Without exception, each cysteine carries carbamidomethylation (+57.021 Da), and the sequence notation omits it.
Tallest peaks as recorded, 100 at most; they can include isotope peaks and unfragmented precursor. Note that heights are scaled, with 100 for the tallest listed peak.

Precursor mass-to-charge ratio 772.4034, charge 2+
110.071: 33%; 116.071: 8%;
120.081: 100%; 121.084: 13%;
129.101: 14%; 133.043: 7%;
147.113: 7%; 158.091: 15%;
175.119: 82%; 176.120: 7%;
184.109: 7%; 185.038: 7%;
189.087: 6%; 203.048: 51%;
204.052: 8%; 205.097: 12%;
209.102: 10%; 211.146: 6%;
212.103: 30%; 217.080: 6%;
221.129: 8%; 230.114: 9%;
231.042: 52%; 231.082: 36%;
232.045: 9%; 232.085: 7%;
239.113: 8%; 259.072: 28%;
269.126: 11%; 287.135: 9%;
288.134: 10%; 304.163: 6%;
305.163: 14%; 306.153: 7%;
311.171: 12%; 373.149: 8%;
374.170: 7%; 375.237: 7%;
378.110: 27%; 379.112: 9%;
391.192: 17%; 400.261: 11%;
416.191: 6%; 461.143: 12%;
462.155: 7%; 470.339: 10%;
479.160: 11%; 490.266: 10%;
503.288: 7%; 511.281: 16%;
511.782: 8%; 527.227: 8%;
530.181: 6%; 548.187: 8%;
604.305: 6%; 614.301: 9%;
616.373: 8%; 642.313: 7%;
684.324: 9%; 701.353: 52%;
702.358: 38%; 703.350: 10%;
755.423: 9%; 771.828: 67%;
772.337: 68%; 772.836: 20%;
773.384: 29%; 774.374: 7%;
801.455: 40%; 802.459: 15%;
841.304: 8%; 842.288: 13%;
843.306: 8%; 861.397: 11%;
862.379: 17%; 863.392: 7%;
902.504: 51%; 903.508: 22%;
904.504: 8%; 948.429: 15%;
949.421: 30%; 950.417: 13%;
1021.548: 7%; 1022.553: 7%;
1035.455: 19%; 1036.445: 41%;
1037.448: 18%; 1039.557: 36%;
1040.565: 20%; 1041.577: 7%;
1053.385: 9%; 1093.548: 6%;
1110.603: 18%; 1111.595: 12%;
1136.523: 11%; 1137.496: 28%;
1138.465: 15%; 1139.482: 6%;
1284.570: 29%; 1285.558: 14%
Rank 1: FGTQAHTGQLQSIR [99%]
Modifications: none | Elemental formula: C66H106N22O21 | Error: +1.3 ppm | Intensity explained: 33% | Bonds covered: 9 of 13 | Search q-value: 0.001 | From protein: Beta-crystallin A2 (Cryba2, Q9JJV1) | Location: 180-193 | Measured neutral mass: 1542.792 Da | Cleavage: one end was not made by the enzyme | Stretches of unproven order: F1-G2, T3-Q4, G8-Q9, S12-I13
Marked peaks:
y1	175.12
y3	375.24
y4	503.29
y5	616.37
y7	801.46
y8	902.50
y9	1039.56
y10	1110.60
b2	205.10
y1-NH3	158.09
y9-H2O	1021.55
y9-H2O 2+	511.28
b3-H2O	288.13
b4-H2O	416.19
GTQ-H2O internal	269.13
GTQ internal	287.14
imm H	110.07
imm F	120.08
imm F iso1	121.08
y1 iso1	176.12
y9-H2O 2+ iso1	511.78
y7 iso1	802.46
y8 iso1	903.51
y8 iso2	904.50
y9-H2O iso1	1022.55
y9 iso1	1040.57
y9 iso2	1041.58

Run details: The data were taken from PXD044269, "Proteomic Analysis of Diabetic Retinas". The sample material stems from Mus musculus. Retina lysates in T-PER, SDS-PAGE with lanes cut into 3 fractions, in-gel trypsin digestion; nano-LC on a C18 column coupled to a Q Exactive HF-X, top-18 data-dependent MS2. Experimental condition: strain: C57BL/6J; material: retina; extract: global proteome (no glycan enrichment). Proteolytic enzyme: trypsin. Which fragmentation method? HCD.